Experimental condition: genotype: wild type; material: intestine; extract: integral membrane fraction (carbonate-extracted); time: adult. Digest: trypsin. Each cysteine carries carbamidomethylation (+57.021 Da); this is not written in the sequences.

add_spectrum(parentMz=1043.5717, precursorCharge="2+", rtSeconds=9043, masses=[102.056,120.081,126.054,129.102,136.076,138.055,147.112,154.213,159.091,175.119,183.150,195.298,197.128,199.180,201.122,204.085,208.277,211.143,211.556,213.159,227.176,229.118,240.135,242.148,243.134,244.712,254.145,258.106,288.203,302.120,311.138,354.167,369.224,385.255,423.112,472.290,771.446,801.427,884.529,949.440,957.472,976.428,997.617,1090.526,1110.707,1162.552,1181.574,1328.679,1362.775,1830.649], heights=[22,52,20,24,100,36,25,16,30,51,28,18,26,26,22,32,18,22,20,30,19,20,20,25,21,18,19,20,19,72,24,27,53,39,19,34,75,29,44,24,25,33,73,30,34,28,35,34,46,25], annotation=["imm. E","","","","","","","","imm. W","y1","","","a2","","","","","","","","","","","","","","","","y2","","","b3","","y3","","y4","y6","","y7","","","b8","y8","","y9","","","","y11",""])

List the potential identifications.
[Gln->pyro-Glu]-QLEEQLDHLLLWLSPIR, probability 0.99

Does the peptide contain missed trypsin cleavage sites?
None.

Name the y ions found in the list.
y1, y2, y3, y4, y6, y7, y8, y9 and y11.

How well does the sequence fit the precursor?
Calculated m/z: 1043.5702; error: +1.4 ppm.

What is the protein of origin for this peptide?
Dystrophin (Dmd, P11531), residues 2325 to 2341.